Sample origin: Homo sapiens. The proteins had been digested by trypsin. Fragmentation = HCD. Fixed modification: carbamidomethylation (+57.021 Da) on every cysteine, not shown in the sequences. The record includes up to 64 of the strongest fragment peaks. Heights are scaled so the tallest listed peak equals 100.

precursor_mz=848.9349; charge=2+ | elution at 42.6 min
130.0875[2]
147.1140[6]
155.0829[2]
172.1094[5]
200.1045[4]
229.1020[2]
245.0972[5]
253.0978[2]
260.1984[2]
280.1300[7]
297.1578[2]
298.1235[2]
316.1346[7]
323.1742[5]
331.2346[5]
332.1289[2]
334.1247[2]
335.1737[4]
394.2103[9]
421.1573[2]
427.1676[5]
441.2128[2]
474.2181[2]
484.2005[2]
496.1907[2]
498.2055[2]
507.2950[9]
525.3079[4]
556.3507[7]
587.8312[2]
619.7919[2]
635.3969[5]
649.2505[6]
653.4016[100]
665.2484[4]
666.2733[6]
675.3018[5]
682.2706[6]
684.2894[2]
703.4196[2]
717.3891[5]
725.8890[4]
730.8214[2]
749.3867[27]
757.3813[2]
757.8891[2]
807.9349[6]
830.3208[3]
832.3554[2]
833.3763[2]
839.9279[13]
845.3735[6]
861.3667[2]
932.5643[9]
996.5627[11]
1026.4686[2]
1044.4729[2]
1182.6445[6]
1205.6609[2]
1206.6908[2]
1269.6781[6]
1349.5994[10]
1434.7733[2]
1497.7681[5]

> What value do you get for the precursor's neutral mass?
1695.855 Da = 2 × (m/z − 1.00728).

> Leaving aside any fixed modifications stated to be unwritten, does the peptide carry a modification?
Yes, it carries oxidation on M7.

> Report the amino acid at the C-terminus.
It is lysine (K).

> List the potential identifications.
  QAPMSWM[Oxidation]PVPPQAIK: very high

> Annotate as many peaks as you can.
653.4016 -> y6, 749.3867 -> y13++, 839.9279 -> p-H2O++, 996.5627 -> y9, 1349.5994 -> b12-NH3, 394.2103 -> int. PPQA, 507.2950 -> int. PPQAI, 932.5643 -> y9-CH4SO, 556.3507 -> y5, 280.1300 -> b3-NH3, 316.1346 -> int. PMS, 649.2505 -> int. PMSWM[Oxidation], 1269.6781 -> y11, 147.1140 -> y1, 1182.6445 -> y10, 323.1742 -> int. PPQ, 1497.7681 -> y13, 331.2346 -> y3, 245.0972 -> int. M[Oxidation]P, 172.1094 -> a2, 717.3891 -> y13-CH4SO++, 200.1045 -> b2, 421.1573 -> int. SWM[Oxidation], 1026.4686 -> b9-H2O, 260.1984 -> y2, 498.2055 -> b5-NH3, 229.1020 -> int. PM, 334.1247 -> int. WM[Oxidation], 130.0875 -> y1-NH3, 1044.4729 -> b9, 684.2894 -> b6-NH3, 298.1235 -> int. PMS-H2O, 297.1578 -> b3

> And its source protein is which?
Putative methyltransferase NSUN5C (NSUN5P2, Q63ZY6), residues 42 to 56.

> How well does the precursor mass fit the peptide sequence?
Compared with the calculated m/z (848.9311), the error amounts to +4.5 ppm.

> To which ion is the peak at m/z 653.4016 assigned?
Peak at m/z 653.4016, assigned y6: the last 6 residues (PPQAIK), charge 1+.

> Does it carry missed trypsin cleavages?
Zero.